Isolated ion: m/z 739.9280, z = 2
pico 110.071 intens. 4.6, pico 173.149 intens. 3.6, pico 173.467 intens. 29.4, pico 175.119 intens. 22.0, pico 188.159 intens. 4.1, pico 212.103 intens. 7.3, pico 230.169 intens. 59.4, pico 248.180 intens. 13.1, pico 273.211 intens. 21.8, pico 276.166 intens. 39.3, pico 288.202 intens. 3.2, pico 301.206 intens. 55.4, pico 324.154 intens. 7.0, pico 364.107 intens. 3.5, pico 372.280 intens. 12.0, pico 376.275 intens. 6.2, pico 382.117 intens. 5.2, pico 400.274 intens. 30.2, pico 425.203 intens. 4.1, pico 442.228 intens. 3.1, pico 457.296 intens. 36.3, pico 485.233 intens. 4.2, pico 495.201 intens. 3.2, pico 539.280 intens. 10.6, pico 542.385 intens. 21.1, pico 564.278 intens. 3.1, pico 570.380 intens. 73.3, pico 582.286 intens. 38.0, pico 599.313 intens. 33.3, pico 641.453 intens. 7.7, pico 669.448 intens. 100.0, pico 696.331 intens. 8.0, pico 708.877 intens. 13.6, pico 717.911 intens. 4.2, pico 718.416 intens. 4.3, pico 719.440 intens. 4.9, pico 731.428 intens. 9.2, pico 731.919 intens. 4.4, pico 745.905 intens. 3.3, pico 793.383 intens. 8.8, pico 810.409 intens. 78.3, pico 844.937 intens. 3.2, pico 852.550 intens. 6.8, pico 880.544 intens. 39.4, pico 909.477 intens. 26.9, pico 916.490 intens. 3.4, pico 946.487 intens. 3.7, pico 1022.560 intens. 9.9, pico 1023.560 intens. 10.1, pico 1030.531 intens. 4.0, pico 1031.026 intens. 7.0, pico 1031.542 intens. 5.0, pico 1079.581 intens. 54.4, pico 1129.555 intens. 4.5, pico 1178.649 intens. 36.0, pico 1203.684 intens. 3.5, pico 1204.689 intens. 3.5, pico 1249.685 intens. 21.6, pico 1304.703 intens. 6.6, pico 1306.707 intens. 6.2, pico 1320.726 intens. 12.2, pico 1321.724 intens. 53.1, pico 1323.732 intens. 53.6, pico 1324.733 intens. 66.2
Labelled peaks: y1 at 175.119 | internal PN at 212.103 | intact tag at 230.169 | a1 at 273.211 | y2 at 276.166 | b1 at 301.206 | internal PPE at 324.154 | a2 at 372.280 | b2 at 400.274 | internal PPET at 425.203 | b3 at 457.296 | y4-NH3 at 485.233 | a4 at 542.385 | b4 at 570.380 | y5-NH3 at 582.286 | y5 at 599.313 | a5 at 641.453 | b5 at 669.448 | y6-NH3 at 696.331 | y7-NH3 at 793.383 | y7 at 810.409 | a7 at 852.550 | b7 at 880.544 | y8 at 909.477 | y9 at 1022.560 | y9 isotope at 1023.560 | y10 at 1079.581 | y11 at 1178.649 | b10 at 1203.684 | b10 isotope at 1204.689
Best hit: (tmt)-AVGIVPNPPETR, very strong, 99%
Chemical formula: C63[13C]4H112N17[15N]O19
Monoisotopic mass: 1477.8456 Da
Share of listed intensity explained: 69%
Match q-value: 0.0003
From protein: IMP-specific 5'-nucleotidase 1 (CTHT_0011740, G0S0Z1)

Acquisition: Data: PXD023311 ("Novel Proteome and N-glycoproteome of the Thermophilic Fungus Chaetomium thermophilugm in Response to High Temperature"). Species of origin: Thermochaetoides thermophila. Sample conditions: strain: CGMCC 3.17990; material: mycelium; medium: CCM medium; time: 3 days growth; temperature: 30, 50 and 55 °C mixed in one TMT set; fraction: 8. The peptides result from digestion with trypsin. Data were collected with HCD fragmentation on Q Exactive Plus.